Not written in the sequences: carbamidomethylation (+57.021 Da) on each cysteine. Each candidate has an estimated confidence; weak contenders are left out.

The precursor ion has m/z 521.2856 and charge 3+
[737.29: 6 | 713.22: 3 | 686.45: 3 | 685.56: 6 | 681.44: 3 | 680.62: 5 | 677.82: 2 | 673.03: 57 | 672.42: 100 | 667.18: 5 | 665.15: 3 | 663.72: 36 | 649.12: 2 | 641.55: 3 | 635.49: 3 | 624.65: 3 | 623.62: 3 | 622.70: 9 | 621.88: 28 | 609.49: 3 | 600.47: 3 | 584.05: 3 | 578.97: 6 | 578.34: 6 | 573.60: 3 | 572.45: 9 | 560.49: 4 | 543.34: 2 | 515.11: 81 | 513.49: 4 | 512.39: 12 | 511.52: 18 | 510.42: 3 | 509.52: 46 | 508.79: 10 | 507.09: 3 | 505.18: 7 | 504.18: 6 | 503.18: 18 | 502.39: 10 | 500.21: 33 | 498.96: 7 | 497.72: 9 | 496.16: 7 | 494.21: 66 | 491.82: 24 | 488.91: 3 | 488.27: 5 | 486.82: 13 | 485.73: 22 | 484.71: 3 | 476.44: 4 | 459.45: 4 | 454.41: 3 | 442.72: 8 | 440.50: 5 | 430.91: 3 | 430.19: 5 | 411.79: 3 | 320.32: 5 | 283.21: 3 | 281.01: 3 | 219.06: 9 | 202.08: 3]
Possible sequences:
#1 AM(+15.99)TSLYGHLLALQK | high
Monoisotopic mass: 1560.8334 Da; Mass error: +1.0 ppm; Explained intensity: 24%; Cleavages seen: 6 of 13; Protein match: Cytosolic phospholipase A2 delta (PLA2G4D, Q86XP0); Location: 334-347; Stretches of unproven order: S4-H8, A11-K14
Marked peaks: y12++ at 672.42, y11++ at 621.88, b5-H2O at 502.39, y5 at 572.45, b2 at 219.06, y13+++ at 497.72, y6 at 685.56, b3 at 320.32, y4 at 459.45, y5 iso1 at 573.60, y6 iso1 at 686.45

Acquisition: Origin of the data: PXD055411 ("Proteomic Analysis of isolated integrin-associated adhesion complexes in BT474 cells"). Derived from Homo sapiens. Recorded for this sample: strain: BT474; material: isolated integrin-associated adhesion complexes. Acquisition was done on LTQ FT. MS2 resolution: low (0.5 m/z tolerance).